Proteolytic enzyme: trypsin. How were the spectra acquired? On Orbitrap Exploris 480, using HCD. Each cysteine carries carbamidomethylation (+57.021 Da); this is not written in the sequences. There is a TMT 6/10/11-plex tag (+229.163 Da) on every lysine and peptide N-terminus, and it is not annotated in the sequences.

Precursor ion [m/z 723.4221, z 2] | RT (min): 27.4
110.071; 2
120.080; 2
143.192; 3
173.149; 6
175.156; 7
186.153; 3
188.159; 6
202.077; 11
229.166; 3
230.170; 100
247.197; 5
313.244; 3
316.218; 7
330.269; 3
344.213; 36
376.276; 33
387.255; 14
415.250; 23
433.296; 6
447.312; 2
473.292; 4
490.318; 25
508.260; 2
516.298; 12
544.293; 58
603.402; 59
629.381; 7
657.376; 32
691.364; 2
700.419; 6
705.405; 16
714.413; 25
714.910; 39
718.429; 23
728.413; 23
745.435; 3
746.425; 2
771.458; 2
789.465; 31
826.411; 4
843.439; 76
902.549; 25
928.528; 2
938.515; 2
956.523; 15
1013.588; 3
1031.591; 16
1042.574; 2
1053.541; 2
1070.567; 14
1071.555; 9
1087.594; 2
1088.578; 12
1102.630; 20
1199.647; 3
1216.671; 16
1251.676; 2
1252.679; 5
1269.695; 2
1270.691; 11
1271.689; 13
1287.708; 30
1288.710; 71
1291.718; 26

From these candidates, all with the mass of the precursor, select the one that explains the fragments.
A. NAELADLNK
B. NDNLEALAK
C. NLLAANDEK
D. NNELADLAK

Candidate A. The b and y ions that match come to 17 for A, 6 for B, 4 for C and 5 for D.

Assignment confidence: high, 99%
Identified fragments: 230.170 is whole tag; 316.218 is a1; 344.213 is b1; 376.276 is y1; 387.255 is a2; 415.250 is b2; 473.292 is y2-NH3; 490.318 is y2; 516.298 is y7 2+; 544.293 is b3; 603.402 is y3; 629.381 is a4; 657.376 is b4; 700.419 is y4-H2O; 714.413 is parent-H2O 2+; 714.910 is parent-NH3 2+; 718.429 is y4; 728.413 is b5; 771.458 is y5-H2O; 789.465 is y5; 826.411 is b6-NH3; 843.439 is b6; 902.549 is y6; 928.528 is a7; 938.515 is b7-H2O; 956.523 is b7; 1013.588 is y7-H2O; 1031.591 is y7; 1042.574 is a8; 1053.541 is b8-NH3; 1070.567 is b8; 1102.630 is y8